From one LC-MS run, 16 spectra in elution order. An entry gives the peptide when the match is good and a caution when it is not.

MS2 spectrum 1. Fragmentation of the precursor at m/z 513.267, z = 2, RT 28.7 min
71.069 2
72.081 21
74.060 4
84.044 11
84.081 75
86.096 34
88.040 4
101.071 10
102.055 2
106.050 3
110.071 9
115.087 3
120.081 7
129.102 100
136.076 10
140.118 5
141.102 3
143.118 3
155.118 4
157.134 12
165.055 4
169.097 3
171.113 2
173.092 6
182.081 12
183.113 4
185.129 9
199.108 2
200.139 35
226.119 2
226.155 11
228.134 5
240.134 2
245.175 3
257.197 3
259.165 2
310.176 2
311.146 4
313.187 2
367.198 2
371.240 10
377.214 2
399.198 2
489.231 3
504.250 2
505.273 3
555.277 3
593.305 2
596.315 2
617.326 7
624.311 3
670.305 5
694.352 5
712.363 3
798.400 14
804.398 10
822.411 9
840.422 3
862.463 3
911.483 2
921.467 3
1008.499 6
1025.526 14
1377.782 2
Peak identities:
- y1 +Y, 182.081
- y2 +K, 310.176
- y3 +G, 367.198
- y5 +ST, 555.277
- y6 +D, 670.305
- y7 +K, 798.400
- y8 +I, 911.483
- b2 +NI, 228.134
- a2, 200.139
- precursor, 1025.526
- T immonium, 74.060
- K-NH3 immonium, 84.081
- L/I immonium, 86.096
- D immonium, 88.040
- Y immonium, 136.076
Likeliest peptide: NIKDSTGKY
ID confidence: 0.99
Alternative assignments: -
Formula: C44H72N12O16; Intensity explained: 40%; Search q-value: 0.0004; Protein's organism: Homo sapiens

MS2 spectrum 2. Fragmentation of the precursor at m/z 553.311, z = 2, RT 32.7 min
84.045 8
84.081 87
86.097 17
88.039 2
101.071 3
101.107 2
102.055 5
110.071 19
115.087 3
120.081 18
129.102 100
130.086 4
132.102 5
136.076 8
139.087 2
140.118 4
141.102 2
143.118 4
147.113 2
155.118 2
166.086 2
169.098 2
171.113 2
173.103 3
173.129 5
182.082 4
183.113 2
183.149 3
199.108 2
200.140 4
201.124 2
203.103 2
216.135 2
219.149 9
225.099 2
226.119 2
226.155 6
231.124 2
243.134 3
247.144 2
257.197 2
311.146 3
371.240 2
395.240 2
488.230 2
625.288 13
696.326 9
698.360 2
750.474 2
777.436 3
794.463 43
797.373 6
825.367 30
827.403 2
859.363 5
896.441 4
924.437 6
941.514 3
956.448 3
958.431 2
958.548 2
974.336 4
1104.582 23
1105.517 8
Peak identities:
- y1 +F, 166.086
- b2 +KA, 200.140
- b2-NH3, 183.113
- a1, 101.107
- Q-NH3 immonium, 84.045
- K-NH3 immonium, 84.081
- L/I immonium, 86.097
- Q immonium, 101.071
- H immonium, 110.071
- F immonium, 120.081
Likeliest peptide: KAFIQKSHF
ID confidence: 0.60
Alternative assignments: -

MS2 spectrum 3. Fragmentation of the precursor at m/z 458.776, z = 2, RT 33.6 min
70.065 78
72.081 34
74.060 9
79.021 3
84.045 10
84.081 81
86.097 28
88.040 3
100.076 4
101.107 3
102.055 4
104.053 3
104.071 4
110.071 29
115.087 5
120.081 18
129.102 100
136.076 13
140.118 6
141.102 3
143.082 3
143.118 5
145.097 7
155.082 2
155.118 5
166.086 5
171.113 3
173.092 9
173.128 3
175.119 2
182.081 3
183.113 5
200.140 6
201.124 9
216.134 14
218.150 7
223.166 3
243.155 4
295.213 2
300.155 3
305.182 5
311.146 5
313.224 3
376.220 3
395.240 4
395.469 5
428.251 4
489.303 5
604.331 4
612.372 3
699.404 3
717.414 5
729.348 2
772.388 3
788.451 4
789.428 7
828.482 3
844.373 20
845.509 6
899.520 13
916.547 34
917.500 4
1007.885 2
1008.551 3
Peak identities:
- y2 +KA, 218.150
- y3 +S, 305.182
- y4 +A, 376.220
- y5 +L, 489.303
- y6 +D, 604.331
- y7 +I, 717.414
- y8 +A, 788.451
- b2 +KA, 200.140
- b3 +I, 313.224
- b4 +D, 428.251
- b6 +LA, 612.372
- b7 +S, 699.404
- y2-NH3, 201.124
- b2-NH3, 183.113
- b3-H2O, 295.213
- a1, 101.107
- precursor, 916.547
- K-NH3 immonium, 84.081
- L/I immonium, 86.097
- D immonium, 88.040
Likeliest peptide: KAIDLASKA
ID confidence: 0.90
Alternative assignments: -
Formula: C40H73N11O13; Intensity explained: 31%; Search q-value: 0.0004; Protein's organism: Homo sapiens

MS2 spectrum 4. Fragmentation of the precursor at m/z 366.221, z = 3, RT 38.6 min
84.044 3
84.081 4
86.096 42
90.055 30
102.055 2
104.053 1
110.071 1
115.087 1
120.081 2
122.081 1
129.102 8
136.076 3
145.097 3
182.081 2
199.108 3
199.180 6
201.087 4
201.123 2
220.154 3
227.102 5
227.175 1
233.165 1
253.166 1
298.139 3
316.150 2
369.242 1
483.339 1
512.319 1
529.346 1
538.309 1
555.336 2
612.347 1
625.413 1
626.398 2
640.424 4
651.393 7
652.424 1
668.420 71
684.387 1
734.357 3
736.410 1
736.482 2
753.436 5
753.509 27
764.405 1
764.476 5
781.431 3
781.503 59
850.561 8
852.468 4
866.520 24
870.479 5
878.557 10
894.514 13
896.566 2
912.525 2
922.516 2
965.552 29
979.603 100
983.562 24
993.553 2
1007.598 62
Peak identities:
- y1 +A, 90.055
- y3 +PE, 316.150
- y7, 870.479
- y8 +I, 983.562
- b2 +II, 227.175
- b4 +RE, 512.319
- b5 +R, 668.420
- b6 +I, 781.503
- b7 +P, 878.557
- b8 +E, 1007.598
- y2-H2O, 201.087
- y3-H2O, 298.139
- y7-H2O, 852.468
- y8-H2O, 965.552
- b5-NH3, 651.393
- b6-NH3, 764.476
- a2, 199.180
- a5, 640.424
- a6, 753.509
- a7, 850.561
- a8, 979.603
- int. PE-CO, 199.108
- int. PE, 227.102
- int. IRER, 555.336
- E-H2O immonium, 84.044
- L/I immonium, 86.096
- E immonium, 102.055
Likeliest peptide: IIRERIPEA
ID confidence: 0.99
Alternative assignments: -
Formula: C48H85N15O14; Intensity explained: 83%; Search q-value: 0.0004; Protein's organism: Homo sapiens

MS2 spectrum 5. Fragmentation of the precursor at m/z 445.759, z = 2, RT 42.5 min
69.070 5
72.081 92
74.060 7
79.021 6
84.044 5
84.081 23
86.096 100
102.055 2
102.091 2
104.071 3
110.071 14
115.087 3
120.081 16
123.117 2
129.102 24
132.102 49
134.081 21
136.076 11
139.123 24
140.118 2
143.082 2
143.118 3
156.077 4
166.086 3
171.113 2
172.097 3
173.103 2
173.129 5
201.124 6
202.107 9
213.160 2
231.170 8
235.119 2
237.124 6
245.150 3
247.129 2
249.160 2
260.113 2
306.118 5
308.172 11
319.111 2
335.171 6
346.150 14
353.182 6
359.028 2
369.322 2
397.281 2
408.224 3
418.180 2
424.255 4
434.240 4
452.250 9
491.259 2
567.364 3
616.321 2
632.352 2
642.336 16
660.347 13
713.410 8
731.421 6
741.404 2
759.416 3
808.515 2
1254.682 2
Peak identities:
- y1 +I, 132.102
- y2 +V, 231.170
- b2 +VA, 171.113
- b3 +H, 308.172
- b7, 660.347
- b8 +V, 759.416
- y2-H2O, 213.160
- b7-H2O, 642.336
- b8-H2O, 741.404
- a2, 143.118
- a7, 632.352
- a8, 731.421
- int. TV-CO, 173.129
- int. TV, 201.124
- int. HP, 235.119
- int. PPGT, 353.182
- int. PPGTV, 452.250
- V immonium, 72.081
- T immonium, 74.060
- L/I immonium, 86.096
- H immonium, 110.071
Likeliest peptide: VAHPPGTVI
ID confidence: 0.95
Alternative assignments: -
Formula: C41H67N11O11; Intensity explained: 59%; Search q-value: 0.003; Protein's organism: Homo sapiens

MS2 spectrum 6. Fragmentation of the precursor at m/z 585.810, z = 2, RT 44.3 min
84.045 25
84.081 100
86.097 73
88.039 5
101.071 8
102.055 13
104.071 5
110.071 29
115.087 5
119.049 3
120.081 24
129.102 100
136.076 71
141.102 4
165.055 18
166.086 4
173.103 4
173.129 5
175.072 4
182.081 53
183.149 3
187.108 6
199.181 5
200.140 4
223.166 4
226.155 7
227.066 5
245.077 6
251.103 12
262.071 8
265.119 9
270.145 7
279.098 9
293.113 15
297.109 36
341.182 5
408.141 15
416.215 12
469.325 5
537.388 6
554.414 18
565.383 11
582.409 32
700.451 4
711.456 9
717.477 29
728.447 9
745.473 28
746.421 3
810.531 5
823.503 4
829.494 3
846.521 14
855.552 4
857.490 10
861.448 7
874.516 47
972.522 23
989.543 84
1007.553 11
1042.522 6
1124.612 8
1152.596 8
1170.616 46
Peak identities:
- y1 +Y, 182.081
- y2 +D, 297.109
- y8, 1042.522
- b2 +KA, 200.140
- b4 +RL, 469.325
- b5 +I, 582.409
- b6 +Y, 745.473
- b7 +E, 874.516
- b8 +D, 989.543
- y2-H2O, 279.098
- y3-H2O, 408.141
- b5-NH3, 565.383
- b6-NH3, 728.447
- b7-NH3, 857.490
- b8-NH3, 972.522
- a5, 554.414
- a6, 717.477
- a7, 846.521
- precursor, 1170.616
- int. ED-H2O, 227.066
- int. ED, 245.077
- int. YE-CO, 265.119
- int. YE, 293.113
- E-H2O immonium, 84.045
- K-NH3 immonium, 84.081
- L/I immonium, 86.097
- D immonium, 88.039
- E immonium, 102.055
- Y immonium, 136.076
Likeliest peptide: KARLIYEDY
ID confidence: 0.50
Alternative assignments: KARIIYEDY (prob. 0.50)
Mass alone cannot separate the I and L versions.

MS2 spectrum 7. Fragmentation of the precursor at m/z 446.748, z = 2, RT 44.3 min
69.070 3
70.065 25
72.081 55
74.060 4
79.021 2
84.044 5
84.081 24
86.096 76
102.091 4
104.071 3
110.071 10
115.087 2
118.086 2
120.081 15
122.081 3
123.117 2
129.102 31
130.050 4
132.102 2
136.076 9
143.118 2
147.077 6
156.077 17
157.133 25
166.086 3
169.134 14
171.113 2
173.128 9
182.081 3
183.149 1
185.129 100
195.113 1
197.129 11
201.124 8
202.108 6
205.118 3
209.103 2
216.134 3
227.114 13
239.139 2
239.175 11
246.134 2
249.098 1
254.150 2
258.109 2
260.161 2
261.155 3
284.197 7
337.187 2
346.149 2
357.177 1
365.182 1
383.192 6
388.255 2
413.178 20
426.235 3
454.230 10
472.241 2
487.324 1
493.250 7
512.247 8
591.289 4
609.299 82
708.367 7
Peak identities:
- y1 +H, 156.077
- y2 +A, 227.114
- y4 +GE, 413.178
- y5 +V, 512.247
- y6 +P, 609.299
- y7 +V, 708.367
- b2 +IA, 185.129
- b3 +V, 284.197
- y2-H2O, 209.103
- y6-H2O, 591.289
- a2, 157.133
- int. AV-CO, 143.118
- int. VP-CO, 169.134
- int. AV, 171.113
- int. VP, 197.129
- int. PVG, 254.150
- int. GEA, 258.109
- int. VGEA, 357.177
- int. PVGE, 383.192
- int. PVGEA, 454.230
- P immonium, 70.065
- V immonium, 72.081
- E-H2O immonium, 84.044
- L/I immonium, 86.096
- H immonium, 110.071
Likeliest peptide: IAVPVGEAH
ID confidence: 0.99
Alternative assignments: -
Formula: C40H65N11O12; Intensity explained: 72%; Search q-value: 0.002; Protein's organism: Homo sapiens

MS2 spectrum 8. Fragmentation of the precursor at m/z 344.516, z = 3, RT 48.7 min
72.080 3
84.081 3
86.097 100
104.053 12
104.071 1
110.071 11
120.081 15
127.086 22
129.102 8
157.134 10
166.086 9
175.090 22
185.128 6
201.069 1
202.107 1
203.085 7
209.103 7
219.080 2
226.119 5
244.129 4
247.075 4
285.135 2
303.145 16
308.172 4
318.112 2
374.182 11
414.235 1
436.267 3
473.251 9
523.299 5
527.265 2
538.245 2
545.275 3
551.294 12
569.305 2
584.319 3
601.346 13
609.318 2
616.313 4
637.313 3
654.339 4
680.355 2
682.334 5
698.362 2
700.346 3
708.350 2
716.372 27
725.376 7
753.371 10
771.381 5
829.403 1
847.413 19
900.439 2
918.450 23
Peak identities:
- y1 +F, 166.086
- y2 +H, 303.145
- y3 +A, 374.182
- y4 +V, 473.251
- y5 +K, 601.346
- y6 +D, 716.372
- y7 +M, 847.413
- y8 +A, 918.450
- b2 +LA, 185.128
- y2-H2O, 285.135
- y5-NH3, 584.319
- y6-H2O, 698.362
- y7-H2O, 829.403
- y8-H2O, 900.439
- a2, 157.134
- int. AM-CO, 175.090
- int. AM, 203.085
- int. AH, 209.103
- int. MD-CO, 219.080
- int. DK, 244.129
- int. MD, 247.075
- int. VAH, 308.172
- int. AMD, 318.112
- int. DKVA, 414.235
- int. KVAH, 436.267
- V immonium, 72.080
- K-NH3 immonium, 84.081
- L/I immonium, 86.097
- M immonium, 104.053
- H immonium, 110.071
- F immonium, 120.081
Likeliest peptide: LAMDKVAHF
ID confidence: 0.99
Alternative assignments: -
Formula: C47H74N12O12S; Intensity explained: 76%; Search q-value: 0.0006; Protein's organism: Homo sapiens

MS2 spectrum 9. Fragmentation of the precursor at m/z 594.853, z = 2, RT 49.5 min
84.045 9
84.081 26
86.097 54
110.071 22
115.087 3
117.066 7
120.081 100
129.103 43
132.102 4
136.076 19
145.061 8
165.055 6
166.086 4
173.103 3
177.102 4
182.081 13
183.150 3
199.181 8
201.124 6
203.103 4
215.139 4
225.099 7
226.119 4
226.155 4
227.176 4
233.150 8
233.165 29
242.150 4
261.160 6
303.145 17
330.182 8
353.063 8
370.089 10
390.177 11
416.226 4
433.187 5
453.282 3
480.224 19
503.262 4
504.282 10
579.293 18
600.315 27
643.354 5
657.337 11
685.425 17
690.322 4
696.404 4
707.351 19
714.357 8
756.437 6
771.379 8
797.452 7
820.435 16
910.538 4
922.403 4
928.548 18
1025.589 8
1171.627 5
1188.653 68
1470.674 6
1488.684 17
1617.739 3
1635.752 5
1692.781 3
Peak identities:
- y1 +L, 132.102
- y2 +T, 233.150
- y6, 685.425
- y8 +KD, 928.548
- b2 +FI, 261.160
- b4 +KD, 504.282
- y2-H2O, 215.139
- y8-H2O, 910.538
- a2, 233.165
- int. PKNL, 453.282
- K-NH3 immonium, 84.081
- L/I immonium, 86.097
- F immonium, 120.081
Likeliest peptide: FIKDPKNLTL
ID confidence: 0.90
Alternative assignments: -
Formula: C56H93N13O15; Intensity explained: 35%; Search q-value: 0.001; Protein's organism: Homo sapiens

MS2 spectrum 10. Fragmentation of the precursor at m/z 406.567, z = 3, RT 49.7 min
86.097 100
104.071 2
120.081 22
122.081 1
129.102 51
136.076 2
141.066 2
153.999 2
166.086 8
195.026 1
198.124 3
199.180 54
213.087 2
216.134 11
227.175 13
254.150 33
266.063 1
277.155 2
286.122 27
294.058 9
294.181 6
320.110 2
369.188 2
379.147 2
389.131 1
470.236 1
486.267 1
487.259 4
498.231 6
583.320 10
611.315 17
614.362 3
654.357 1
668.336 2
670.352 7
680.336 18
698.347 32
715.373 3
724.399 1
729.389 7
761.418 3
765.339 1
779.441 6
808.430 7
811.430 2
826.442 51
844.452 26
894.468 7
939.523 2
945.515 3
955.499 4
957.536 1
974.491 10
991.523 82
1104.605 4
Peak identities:
- y1 +F, 166.086
- y2 +K, 294.181
- y6, 779.441
- y7 +D, 894.468
- y8 +P, 991.523
- y9 +L, 1104.605
- b2 +IL, 227.175
- b6, 724.399
- y2-NH3, 277.155
- y8-NH3, 974.491
- y8-H2O(2+), 487.259
- a2, 199.180
- int. SK-H2O, 198.124
- int. PD, 213.087
- int. SK, 216.134
- int. PDR, 369.188
- int. RELS, 486.267
- int. PDRE, 498.231
- int. PDREL, 611.315
- int. PDRELS, 698.347
- L/I immonium, 86.097
- F immonium, 120.081
Likeliest peptide: ILPDRELSKF
ID confidence: 0.99
Alternative assignments: -
Formula: C56H92N14O16; Intensity explained: 58%; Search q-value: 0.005; Protein's organism: Homo sapiens

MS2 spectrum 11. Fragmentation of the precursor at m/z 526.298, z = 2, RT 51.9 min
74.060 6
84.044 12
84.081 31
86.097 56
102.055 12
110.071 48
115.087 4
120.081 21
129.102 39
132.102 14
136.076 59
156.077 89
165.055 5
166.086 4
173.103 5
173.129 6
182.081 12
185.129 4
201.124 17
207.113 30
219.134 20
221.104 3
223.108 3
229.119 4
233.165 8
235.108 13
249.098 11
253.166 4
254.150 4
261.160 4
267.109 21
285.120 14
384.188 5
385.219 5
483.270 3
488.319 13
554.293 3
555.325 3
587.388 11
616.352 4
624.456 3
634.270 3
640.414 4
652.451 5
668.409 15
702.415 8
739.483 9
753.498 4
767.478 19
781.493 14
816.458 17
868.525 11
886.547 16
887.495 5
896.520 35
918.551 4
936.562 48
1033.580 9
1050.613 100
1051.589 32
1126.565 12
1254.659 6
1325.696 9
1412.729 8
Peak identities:
- y1 +H, 156.077
- y2 +E, 285.120
- y3 +V, 384.188
- y5 +GI, 554.293
- y8 +IRI, 936.562
- b2 +DI, 229.119
- b3 +R, 385.219
- b5 +IG, 555.325
- b6 +I, 668.409
- b7 +V, 767.478
- b8 +E, 896.520
- y2-H2O, 267.109
- y8-H2O, 918.551
- a2, 201.124
- a6, 640.414
- a7, 739.483
- a8, 868.525
- precursor, 1051.589
- E-H2O immonium, 84.044
- L/I immonium, 86.097
- E immonium, 102.055
- H immonium, 110.071
Likeliest peptide: DIRIGIVEH
ID confidence: 0.99
Alternative assignments: -
Formula: C46H78N14O14; Intensity explained: 46%; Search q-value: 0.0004; Protein's organism: Homo sapiens

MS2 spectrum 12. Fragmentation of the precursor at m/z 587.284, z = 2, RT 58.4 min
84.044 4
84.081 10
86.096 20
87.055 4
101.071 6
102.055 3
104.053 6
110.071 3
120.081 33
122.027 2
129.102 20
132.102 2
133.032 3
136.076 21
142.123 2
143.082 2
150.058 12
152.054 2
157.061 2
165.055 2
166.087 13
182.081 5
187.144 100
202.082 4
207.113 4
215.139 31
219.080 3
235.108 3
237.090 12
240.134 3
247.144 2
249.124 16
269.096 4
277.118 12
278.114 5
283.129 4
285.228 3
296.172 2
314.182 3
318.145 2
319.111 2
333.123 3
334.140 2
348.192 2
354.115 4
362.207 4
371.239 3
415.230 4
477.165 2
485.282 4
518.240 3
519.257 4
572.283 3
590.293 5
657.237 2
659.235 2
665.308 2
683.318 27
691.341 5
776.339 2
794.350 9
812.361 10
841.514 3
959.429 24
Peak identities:
- y1 +F, 166.087
- y2 +C, 269.096
- y7, 683.318
- y8 +E, 812.361
- y9 +F, 959.429
- b2 +TI, 215.139
- b3 +F, 362.207
- y7-H2O, 665.308
- y8-H2O, 794.350
- a2, 187.144
- int. FE-CO, 249.124
- int. FE, 277.118
- int. GGKA, 314.182
- int. FEG, 334.140
- E-H2O immonium, 84.044
- K-NH3 immonium, 84.081
- L/I immonium, 86.096
- E immonium, 102.055
- F immonium, 120.081
Likeliest peptide: TIFEGGKATCF
ID confidence: 0.99
Alternative assignments: -
Formula: C53H80N12O16S; Intensity explained: 63%; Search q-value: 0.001; Protein's organism: Homo sapiens

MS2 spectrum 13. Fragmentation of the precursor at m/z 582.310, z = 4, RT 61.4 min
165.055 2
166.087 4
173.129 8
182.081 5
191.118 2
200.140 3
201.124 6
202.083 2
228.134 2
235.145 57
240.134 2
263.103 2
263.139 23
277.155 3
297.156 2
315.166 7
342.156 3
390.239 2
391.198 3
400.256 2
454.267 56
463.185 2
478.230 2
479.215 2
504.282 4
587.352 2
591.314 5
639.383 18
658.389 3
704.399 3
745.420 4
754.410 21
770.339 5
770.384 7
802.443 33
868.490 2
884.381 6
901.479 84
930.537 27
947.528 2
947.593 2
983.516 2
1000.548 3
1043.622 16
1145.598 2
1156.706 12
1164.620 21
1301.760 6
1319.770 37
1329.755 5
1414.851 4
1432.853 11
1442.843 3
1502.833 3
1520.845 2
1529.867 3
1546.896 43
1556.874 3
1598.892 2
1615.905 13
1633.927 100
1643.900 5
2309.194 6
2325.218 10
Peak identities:
- y2 +HW, 342.156
- y3 +H, 479.215
- y5 +YQ, 770.339
- y6 +N, 884.381
- b2 +(pyro)-QK, 240.134
- b5(2+) +LEF, 315.166
- b11, 1329.755
- b12 +L, 1442.843
- b13 +N, 1556.874
- a11, 1301.760
- a12, 1414.851
Likeliest peptide: (pyro)-QKLEFLKKSMLLNYQHHW
ID confidence: 0.90
Alternative assignments: -
Formula: C110H164N28O26S; Intensity explained: 6%; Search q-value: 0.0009; Protein's organism: Homo sapiens
Another precursor seems to contribute: ISNIYLIKGSALRGEL/3 at m/z 583.01, with b2 201.124, y5 587.352, b5 591.314, y6 658.389, b6 704.399, y7 745.420, y8 802.443, y9 930.537, y10 1043.622, y11 1156.706, y12 1319.770, y13 1432.853, y14 1546.896, y15 1633.927

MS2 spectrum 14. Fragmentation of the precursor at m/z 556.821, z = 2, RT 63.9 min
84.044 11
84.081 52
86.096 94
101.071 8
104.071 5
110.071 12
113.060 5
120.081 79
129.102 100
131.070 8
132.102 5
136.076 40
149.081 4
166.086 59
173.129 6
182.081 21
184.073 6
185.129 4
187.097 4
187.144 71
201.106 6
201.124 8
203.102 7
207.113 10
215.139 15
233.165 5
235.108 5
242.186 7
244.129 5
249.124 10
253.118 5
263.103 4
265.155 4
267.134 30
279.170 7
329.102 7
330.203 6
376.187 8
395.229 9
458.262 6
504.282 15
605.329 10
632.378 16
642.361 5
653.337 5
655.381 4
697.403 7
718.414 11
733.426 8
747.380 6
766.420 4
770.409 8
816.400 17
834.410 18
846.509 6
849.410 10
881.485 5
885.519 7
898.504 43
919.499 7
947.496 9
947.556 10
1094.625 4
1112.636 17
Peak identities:
- y1 +F, 166.086
- y2 +T, 267.134
- y3 +K, 395.229
- y5 +FL, 655.381
- y6 +D, 770.409
- y7 +K, 898.504
- b2 +TI, 215.139
- b4 +KD, 458.262
- b5 +F, 605.329
- b6 +L, 718.414
- b7 +K, 846.509
- b8 +T, 947.556
- y2-H2O, 249.124
- y7-NH3, 881.485
- a2, 187.144
- precursor, 1112.636
- int. DF-CO, 235.108
- int. IK, 242.186
- int. KD, 244.129
- int. DF, 263.103
- int. DFL, 376.187
- int. IKDF, 504.282
- K-NH3 immonium, 84.081
- L/I immonium, 86.096
- F immonium, 120.081
Likeliest peptide: TIKDFLKTF
ID confidence: 0.99
Alternative assignments: -
Formula: C54H85N11O14; Intensity explained: 58%; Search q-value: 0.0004; Protein's organism: Homo sapiens

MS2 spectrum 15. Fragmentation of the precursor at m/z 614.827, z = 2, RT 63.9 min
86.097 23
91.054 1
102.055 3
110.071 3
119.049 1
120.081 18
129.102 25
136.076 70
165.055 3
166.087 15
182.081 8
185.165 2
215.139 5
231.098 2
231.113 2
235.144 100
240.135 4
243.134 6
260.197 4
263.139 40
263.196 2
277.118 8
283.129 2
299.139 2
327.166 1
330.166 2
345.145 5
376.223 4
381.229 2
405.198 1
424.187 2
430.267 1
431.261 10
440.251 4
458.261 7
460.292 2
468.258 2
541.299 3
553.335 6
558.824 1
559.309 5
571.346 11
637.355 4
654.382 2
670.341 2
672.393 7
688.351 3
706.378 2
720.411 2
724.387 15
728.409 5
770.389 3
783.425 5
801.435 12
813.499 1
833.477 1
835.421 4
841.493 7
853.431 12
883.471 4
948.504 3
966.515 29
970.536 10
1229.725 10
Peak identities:
- y1 +F, 166.087
- y5, 637.355
- y6 +S, 724.387
- y7 +E, 853.431
- y8 +L, 966.515
- b2 +YV, 263.139
- b3 +L, 376.223
- b7, 833.477
- y2-H2O, 277.118
- y6-H2O, 706.378
- y7-H2O, 835.421
- y8-H2O, 948.504
- a2, 235.144
- int. LT, 215.139
- int. TE, 231.098
- int. LE, 243.134
- int. LES, 330.166
- int. SKLT, 430.267
- int. LESK, 458.261
- L/I immonium, 86.097
- E immonium, 102.055
- F immonium, 120.081
- Y immonium, 136.076
Likeliest peptide: YVLESKLTEF
ID confidence: 0.99
Alternative assignments: -
Formula: C58H89N11O18; Intensity explained: 67%; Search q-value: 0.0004; Protein's organism: Homo sapiens

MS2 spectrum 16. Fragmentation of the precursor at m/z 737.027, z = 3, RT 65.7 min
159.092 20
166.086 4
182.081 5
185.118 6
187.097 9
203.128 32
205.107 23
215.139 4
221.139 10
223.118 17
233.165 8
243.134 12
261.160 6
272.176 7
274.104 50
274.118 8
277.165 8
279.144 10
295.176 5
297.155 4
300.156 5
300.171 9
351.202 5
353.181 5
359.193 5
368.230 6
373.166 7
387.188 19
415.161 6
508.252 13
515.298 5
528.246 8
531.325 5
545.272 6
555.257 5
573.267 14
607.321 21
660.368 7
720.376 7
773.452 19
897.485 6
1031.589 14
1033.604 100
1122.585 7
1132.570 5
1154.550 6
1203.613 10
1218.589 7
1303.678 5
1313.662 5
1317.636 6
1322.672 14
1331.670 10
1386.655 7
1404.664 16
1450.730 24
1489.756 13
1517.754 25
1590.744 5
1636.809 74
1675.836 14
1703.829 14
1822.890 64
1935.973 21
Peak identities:
- y10, 1122.585
- y12 +AE, 1322.672
- y13 +Q, 1450.730
- y14 +W, 1636.809
- y15 +W, 1822.890
- y16 +L, 1935.973
- b3 +SGE, 274.104
- b4 +L, 387.188
- b5 +W, 573.267
- b15, 1703.829
- y2-H2O, 215.139
- b5-H2O, 555.257
- a4, 359.193
- a5, 545.272
- int. GEL, 300.156
- int. KSWI, 515.298
- W immonium, 159.092
Likeliest peptide: SGELWWQAERASSSKSWIT
ID confidence: 0.90
Alternative assignments: -
Formula: C99H145N27O31; Intensity explained: 39%; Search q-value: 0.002; Protein's organism: Homo sapiens

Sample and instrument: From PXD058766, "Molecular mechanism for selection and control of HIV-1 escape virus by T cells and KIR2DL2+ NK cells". Species listed for the study: Homo sapiens and Human immunodeficiency virus 1. The study examines how HLA-C*12:02-restricted CD8+ T cells select an HIV-1 Pol escape mutant (PolV472A) and how KIR2DL2+ NK cells recognise cells infected with it. HLA class I immunopeptidomes were profiled from CD4.221-C*12:02 cells infected with wild-type NL4-3 or the PolV472A mutant virus, each sample split into odd and even HPLC fraction pools. Note that the peptides were measured with no protease digestion. The data come from Q Exactive HF.